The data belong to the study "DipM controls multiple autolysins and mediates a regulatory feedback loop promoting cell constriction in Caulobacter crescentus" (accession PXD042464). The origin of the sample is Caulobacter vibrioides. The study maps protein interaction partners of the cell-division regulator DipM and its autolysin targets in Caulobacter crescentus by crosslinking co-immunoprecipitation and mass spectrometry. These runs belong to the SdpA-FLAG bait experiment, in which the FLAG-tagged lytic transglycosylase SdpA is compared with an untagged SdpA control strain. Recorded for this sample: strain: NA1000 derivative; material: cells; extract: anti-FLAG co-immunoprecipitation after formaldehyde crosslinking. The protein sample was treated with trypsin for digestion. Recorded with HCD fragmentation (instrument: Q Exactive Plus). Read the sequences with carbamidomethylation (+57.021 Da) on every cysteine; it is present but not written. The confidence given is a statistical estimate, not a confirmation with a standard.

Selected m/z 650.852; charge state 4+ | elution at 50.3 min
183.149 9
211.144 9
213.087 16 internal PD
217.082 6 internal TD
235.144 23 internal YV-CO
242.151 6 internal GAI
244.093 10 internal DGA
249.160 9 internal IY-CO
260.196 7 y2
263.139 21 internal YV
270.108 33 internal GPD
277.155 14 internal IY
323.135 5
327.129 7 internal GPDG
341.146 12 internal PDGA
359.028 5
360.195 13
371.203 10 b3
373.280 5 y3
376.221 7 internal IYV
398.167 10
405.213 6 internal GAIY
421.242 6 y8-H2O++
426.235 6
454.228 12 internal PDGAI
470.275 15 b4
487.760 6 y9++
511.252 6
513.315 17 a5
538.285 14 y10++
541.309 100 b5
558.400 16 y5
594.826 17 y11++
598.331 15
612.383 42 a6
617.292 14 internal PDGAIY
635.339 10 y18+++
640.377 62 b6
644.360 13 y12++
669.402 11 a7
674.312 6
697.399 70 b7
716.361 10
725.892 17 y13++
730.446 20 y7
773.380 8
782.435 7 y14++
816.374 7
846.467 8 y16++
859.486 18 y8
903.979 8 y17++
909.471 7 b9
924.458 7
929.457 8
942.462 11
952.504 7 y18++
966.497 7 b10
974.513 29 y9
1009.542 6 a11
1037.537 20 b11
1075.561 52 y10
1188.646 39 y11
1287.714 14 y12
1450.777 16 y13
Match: VRDVAVGPDGAIYVLTDEGDGKLIK, confident, 99%
Molecular formula: C115H190N30O38
Share of listed intensity explained: 87%
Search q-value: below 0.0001
Protein match: Glucose / sorbosone dehydrogenase (CCNA_01575, A0A0H3C7S1)
Position in protein: 379-403
Protein's organism: Caulobacter vibrioides
Observed mass: 2599.379 Da
Residues the ladder does not order: V1-D3, G19-D20, G21-K22, I24-K25